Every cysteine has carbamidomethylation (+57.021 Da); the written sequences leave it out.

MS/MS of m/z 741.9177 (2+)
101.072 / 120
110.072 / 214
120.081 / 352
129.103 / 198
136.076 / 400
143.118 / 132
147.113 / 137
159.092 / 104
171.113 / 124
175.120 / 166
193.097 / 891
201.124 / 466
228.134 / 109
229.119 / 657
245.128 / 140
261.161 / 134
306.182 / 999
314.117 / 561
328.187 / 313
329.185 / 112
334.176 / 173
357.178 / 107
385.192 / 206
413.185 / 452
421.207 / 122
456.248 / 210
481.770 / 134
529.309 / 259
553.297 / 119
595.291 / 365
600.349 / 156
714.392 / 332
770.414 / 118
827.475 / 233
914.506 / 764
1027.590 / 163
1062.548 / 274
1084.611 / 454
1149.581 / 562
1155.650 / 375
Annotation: y1 +R = 175.120; y5 = 529.309; y6 +A = 600.349; y7 +N = 714.392; y8 +L = 827.475; y9 +S = 914.506; y10 +I = 1027.590; y11 +G = 1084.611; y12 +A = 1155.650; b2 +DL = 229.119; b3 +V = 328.187; b5 +AG = 456.248; a2 = 201.124; internal VAG = 228.134; internal AGIS = 329.185
Best match: DLVAGISLNAPASVR (almost certain)
Elemental formula: C64H111N19O21
Theoretical neutral mass: 1481.8202 Da
Bonds covered: 10 of 14
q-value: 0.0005
Residues whose order the peaks leave open: D1-L2, P11-V14

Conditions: Recorded for this sample: organism: Gallus gallus; fraction: high-pH fraction 7. The peptides result from digestion with trypsin. The measurements used Q Exactive as the mass spectrometer and HCD for fragmentation.